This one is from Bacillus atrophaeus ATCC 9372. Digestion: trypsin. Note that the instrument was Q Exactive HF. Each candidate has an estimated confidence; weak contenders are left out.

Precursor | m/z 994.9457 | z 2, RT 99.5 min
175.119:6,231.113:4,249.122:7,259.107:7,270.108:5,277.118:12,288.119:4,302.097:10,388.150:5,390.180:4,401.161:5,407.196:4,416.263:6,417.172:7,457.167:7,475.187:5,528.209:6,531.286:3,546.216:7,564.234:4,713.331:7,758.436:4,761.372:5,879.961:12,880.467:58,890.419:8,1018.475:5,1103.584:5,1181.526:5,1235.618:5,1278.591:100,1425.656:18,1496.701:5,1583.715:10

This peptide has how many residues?
Length: 16 residues.

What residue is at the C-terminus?
R = arginine.

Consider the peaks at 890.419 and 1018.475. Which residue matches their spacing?
gap=128.056; residue=glutamine (Q); residue mass=128.059

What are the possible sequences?
EFESAFPYQETEDQLR
Probability: 0.99
Runners-up: none

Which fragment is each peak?
y1 175.119, y3 416.263, y4 531.286, y6 761.372, y7 890.419, y8 1018.475, y9 1181.526, y10 1278.591, y11 1425.656, y11++ 713.331, y12 1496.701, y13 1583.715, b2 277.118, b5 564.234, b2-H2O 259.107, b3-H2O 388.150, b4-H2O 475.187, b5-H2O 546.216, a2 249.122, int ESA-H2O 270.108, int ESA 288.119

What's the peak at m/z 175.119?
That's y1 at m/z 175.119, in other words the last residue (R), charge 1+.